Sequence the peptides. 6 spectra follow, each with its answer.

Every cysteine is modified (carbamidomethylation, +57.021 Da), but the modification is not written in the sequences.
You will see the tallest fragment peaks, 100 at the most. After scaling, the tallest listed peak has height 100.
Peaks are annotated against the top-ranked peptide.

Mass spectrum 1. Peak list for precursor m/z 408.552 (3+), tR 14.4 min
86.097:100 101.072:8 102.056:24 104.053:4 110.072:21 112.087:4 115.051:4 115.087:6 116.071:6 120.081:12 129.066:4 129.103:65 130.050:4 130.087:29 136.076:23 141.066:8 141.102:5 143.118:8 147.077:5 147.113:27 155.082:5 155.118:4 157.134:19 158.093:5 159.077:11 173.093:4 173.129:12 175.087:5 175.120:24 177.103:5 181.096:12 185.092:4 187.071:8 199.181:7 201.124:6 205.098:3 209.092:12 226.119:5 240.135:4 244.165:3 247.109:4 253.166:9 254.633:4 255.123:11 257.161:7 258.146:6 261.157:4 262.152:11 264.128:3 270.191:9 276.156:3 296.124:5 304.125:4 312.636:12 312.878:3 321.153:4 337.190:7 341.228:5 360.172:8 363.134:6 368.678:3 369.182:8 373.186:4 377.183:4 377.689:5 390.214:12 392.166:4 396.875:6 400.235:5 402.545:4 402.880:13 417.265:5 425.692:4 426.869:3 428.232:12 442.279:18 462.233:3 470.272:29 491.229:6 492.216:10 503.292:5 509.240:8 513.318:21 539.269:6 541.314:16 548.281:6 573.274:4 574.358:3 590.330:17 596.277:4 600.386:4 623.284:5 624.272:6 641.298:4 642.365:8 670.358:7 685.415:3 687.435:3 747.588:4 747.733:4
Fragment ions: 86.097 (imm(L/I)), 102.056 (imm(E)), 112.087 (imm(R-NH3)), 129.103 (y1-H2O), 130.087 (y1-NH3), 147.113 (y1), 253.166 (b2-NH3), 270.191 (b2), 312.636 (y5-NH3++), 321.153 (y5++), 341.228 (b3), 369.182 (y6-NH3++), 377.689 (y6++), 402.545 (p-H2O+++), 402.880 (p-NH3+++), 425.692 (b7++), 442.279 (a4), 470.272 (b4), 539.269 (b9++), 623.284 (y5-H2O), 624.272 (y5-NH3), 641.298 (y5)
Candidate: LRAEIDNVKK, carrying a calcium ion in place of two protons (+37.947 Da) at an undetermined site 0.90
Precursor neutral mass: 1222.634 Da

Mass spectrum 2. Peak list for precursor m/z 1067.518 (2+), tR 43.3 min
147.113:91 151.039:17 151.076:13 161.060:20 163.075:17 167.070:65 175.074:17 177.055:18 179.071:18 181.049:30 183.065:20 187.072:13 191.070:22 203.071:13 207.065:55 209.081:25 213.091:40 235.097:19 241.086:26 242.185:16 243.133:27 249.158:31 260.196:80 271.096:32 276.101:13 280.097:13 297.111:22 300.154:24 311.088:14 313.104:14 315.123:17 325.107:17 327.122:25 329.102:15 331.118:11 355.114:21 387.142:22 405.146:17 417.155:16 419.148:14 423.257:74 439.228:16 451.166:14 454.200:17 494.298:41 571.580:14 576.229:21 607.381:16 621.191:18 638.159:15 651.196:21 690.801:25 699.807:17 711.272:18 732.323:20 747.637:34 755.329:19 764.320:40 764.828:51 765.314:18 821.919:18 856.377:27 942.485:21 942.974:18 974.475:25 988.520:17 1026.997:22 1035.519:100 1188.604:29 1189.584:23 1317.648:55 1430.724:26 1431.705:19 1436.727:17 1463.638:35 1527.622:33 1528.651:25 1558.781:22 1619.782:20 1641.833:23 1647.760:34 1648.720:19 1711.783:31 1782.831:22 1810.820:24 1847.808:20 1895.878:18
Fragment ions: 147.113 (y1), 187.072 (b2), 242.185 (y2-H2O), 260.196 (y2), 300.154 (b3), 423.257 (y3), 494.298 (y4), 576.229 (b5), 607.381 (y5), 942.485 (y16-CH4SO++), 974.475 (y16++), 1188.604 (y10), 1317.648 (y11), 1430.724 (y12), 1463.638 (b13-CH4SO), 1527.622 (b13), 1558.781 (y13), 1641.833 (y14-CH4SO), 1647.760 (b15-CH4SO), 1711.783 (b15), 1810.820 (b16-CH4SO)
Candidate: ADLEM[+15.9949]QIESLTEELAYLK plus a sodium ion in place of a proton (+21.982 Da), site not determined 0.90
Precursor neutral mass: 2133.021 Da

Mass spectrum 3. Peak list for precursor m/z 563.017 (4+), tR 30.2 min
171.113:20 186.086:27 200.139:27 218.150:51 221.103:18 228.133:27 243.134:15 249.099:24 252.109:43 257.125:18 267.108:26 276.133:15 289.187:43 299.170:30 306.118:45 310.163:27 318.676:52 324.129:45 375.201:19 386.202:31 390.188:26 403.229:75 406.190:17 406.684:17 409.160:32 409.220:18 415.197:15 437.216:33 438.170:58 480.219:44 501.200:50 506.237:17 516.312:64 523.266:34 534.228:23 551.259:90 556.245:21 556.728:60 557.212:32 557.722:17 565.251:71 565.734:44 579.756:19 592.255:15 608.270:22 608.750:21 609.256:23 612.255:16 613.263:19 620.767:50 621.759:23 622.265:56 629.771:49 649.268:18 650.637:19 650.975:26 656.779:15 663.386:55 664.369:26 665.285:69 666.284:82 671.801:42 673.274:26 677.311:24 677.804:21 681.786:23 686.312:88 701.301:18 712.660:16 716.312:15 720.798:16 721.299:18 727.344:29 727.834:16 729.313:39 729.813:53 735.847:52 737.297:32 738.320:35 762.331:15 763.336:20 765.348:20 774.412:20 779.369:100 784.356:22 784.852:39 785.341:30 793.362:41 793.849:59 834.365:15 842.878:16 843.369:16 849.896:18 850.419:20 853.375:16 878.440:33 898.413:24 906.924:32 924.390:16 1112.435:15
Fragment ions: 171.113 (b2), 186.086 (int(NA)), 200.139 (y2-H2O), 218.150 (y2), 228.133 (int(NI)), 249.099 (int(EH-H2O)), 252.109 (int(HN)), 257.125 (int(NAA)), 267.108 (int(EH)), 276.133 (b5++), 289.187 (y3), 299.170 (int(INA)), 306.118 (int(GEH-H2O)), 324.129 (int(GEH)), 375.201 (int(FIN)), 386.202 (y4-NH3), 390.188 (b7++), 403.229 (y4), 409.220 (a4), 437.216 (b4), 438.170 (int(GEHN)), 480.219 (int(HNID)), 516.312 (y5), 534.228 (b5-NH3), 551.259 (b5), 579.756 (b10++), 608.270 (b11++), 620.767 (y11-H2O++), 629.771 (y11++), 650.637 (y17+++), 650.975 (y17+++ isotope), 656.779 (b12-NH3++), 663.386 (y6), 665.285 (b12++), 677.311 (y12-H2O++), 677.804 (y12-NH3++), 686.312 (y12++), 712.660 (y19+++), 720.798 (b13-H2O++), 721.299 (b13-NH3++), 727.344 (y13-NH3++), 729.813 (b13++), 735.847 (y13++), 762.331 (b7-NH3), 774.412 (y7-NH3), 779.369 (b7), 784.356 (y14-H2O++), 784.852 (y14-H2O++ isotope), 793.362 (y14++), 793.849 (b14++), 849.896 (y15++), 878.440 (b8), 898.413 (y16-NH3++), 906.924 (y16++)
Candidate: LGEHNIDVLEGNEQFINAAK plus a calcium ion in place of two protons (+37.947 Da), site not determined 0.90
Precursor neutral mass: 2248.039 Da

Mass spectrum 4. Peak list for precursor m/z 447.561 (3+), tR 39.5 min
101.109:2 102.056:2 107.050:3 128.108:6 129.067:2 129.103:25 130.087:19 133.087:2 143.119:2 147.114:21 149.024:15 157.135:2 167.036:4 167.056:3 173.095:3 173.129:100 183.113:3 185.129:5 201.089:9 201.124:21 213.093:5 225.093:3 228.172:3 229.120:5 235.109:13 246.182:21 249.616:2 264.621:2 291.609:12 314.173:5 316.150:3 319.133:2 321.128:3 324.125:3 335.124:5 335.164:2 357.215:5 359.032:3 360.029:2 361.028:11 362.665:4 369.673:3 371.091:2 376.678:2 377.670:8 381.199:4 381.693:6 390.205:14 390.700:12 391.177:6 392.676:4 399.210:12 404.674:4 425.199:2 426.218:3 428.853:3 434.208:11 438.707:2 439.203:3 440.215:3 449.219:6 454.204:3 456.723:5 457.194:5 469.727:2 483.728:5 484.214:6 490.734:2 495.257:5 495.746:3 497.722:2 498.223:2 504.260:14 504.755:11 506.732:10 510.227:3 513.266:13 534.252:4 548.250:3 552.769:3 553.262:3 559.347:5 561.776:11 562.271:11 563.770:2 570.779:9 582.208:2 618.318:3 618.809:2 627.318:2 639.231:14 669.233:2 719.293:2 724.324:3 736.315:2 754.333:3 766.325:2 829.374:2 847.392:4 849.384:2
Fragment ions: 101.109 (imm(K)), 102.056 (imm(E)), 129.103 (y1-H2O), 130.087 (y1-NH3), 147.114 (y1), 157.135 (int(IA-CO)), 173.129 (a2), 183.113 (b2-H2O), 185.129 (int(IA)), 201.124 (b2), 228.172 (y2-H2O), 229.120 (int(LD)), 246.182 (y2), 314.173 (int(IAE)), 316.150 (b3), 357.215 (y3-H2O), 456.723 (y8++), 504.260 (y9-H2O++), 504.755 (y9-NH3++), 513.266 (y9++), 559.347 (y5), 561.776 (y10-H2O++), 562.271 (y10-NH3++), 570.779 (y10++), 582.208 (b5), 618.318 (y11-H2O++), 618.809 (y11-NH3++), 627.318 (y11++)
Candidate: SLDLDSIIAEVK plus a potassium ion in place of a proton (+37.956 Da), site not determined 0.90
Precursor neutral mass: 1339.661 Da

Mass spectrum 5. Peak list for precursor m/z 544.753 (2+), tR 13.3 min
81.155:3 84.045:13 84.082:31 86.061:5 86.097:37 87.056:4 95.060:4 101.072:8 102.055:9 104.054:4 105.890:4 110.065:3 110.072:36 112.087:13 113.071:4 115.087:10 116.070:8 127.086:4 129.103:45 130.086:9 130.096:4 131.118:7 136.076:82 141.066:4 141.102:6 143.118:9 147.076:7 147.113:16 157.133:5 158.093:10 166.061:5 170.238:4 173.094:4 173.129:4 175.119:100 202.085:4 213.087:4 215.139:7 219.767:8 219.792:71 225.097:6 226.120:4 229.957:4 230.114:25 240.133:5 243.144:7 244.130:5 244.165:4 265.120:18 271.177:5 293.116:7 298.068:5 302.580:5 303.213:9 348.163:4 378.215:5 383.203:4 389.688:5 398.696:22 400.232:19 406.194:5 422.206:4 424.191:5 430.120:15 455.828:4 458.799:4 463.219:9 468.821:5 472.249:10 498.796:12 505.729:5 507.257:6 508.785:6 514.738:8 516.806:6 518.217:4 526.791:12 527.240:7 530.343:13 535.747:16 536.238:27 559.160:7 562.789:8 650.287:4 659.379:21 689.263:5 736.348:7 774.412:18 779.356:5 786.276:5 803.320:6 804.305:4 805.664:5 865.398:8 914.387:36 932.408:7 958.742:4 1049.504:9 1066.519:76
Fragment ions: 84.045 (imm(E-H2O)), 84.082 (imm(K-NH3)), 86.097 (imm(L/I)), 87.056 (imm(N)), 102.055 (imm(E)), 112.087 (imm(R-NH3)), 136.076 (imm(Y)), 158.093 (y1-NH3), 175.119 (y1), 303.213 (y2), 400.232 (y3-NH3), 430.120 (b3), 463.219 (y7++), 530.343 (y4), 535.747 (p-H2O++), 536.238 (p-NH3++), 559.160 (b4), 659.379 (y5), 774.412 (y6), 786.276 (b6), 914.387 (b7)
Candidate: YEDEINKR, carrying a sodium ion in place of a proton (+21.982 Da) at an undetermined site 0.90
Precursor neutral mass: 1087.491 Da

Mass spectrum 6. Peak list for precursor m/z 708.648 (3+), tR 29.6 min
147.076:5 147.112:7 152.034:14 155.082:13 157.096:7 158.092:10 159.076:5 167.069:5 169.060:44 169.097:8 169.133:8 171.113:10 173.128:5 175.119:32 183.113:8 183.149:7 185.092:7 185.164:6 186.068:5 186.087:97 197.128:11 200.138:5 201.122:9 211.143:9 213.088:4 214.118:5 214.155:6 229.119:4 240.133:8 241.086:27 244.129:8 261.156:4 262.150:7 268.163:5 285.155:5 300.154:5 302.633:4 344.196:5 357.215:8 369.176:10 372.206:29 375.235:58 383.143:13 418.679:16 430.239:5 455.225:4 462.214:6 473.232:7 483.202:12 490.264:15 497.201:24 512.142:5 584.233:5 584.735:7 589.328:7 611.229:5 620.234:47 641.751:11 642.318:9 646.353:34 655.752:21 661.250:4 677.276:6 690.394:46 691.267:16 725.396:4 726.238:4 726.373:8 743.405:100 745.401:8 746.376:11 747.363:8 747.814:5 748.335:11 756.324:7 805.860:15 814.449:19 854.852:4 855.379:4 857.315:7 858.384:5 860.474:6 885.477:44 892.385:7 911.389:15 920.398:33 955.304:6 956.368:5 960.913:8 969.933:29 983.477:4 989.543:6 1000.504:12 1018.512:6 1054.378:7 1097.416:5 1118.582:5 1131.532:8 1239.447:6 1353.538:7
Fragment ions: 155.082 (int(PG)), 157.096 (int(VG)), 158.092 (a2), 169.060 (b2-NH3), 169.097 (int(AP)), 173.128 (int(LS-CO)), 175.119 (y1), 183.113 (int(LS-H2O)), 186.087 (b2), 201.122 (int(LS)), 214.118 (int(VN)), 229.119 (int(DL)), 240.133 (int(AAP)), 262.150 (y2), 285.155 (b3), 369.176 (int(PGVD)), 372.206 (y7++), 375.235 (y3), 473.232 (y4-NH3), 490.264 (y4), 497.201 (b6-NH3), 589.328 (y5), 646.353 (y6), 725.396 (y7-H2O), 726.373 (y7-NH3), 743.405 (y7), 747.814 (y14-NH3++), 756.324 (y14++), 805.860 (y15++), 814.449 (y8), 854.852 (y16-NH3++), 885.477 (y9), 911.389 (y18-H2O++), 920.398 (y18++), 960.913 (y19-H2O++), 969.933 (y19++), 983.477 (y10-NH3), 1000.504 (y10), 1131.532 (y11), 1239.447 (b12)
Candidate: GQVGGDVNVEMDAAPGVDLSR plus a calcium ion in place of two protons (+37.947 Da), site not determined 0.90
Precursor neutral mass: 2122.922 Da

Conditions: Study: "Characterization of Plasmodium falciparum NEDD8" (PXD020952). Taxon: Plasmodium falciparum D10. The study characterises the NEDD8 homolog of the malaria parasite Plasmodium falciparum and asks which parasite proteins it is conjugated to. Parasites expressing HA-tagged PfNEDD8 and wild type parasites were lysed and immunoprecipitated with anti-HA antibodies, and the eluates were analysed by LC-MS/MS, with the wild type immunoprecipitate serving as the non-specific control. Saponin-isolated asynchronous erythrocytic parasites lysed; anti-HA immunoprecipitation with protein A/G magnetic beads; eluate briefly run into SDS-PAGE, in-gel trypsin digestion, C18 ZipTip desalting; LC-MS/MS on Q Exactive HF with HCD. Experimental condition: strain: D10; material: asexual erythrocytic stage parasites (saponin-isolated); treatment: anti-HA immunoprecipitation; medium: RPMI1640-albumax in human erythrocytes; time: asynchronous culture; extract: anti-HA immunoprecipitate, in-gel trypsin digest. The proteins had been digested by trypsin. The measurements used Q Exactive HF as the mass spectrometer and HCD for fragmentation.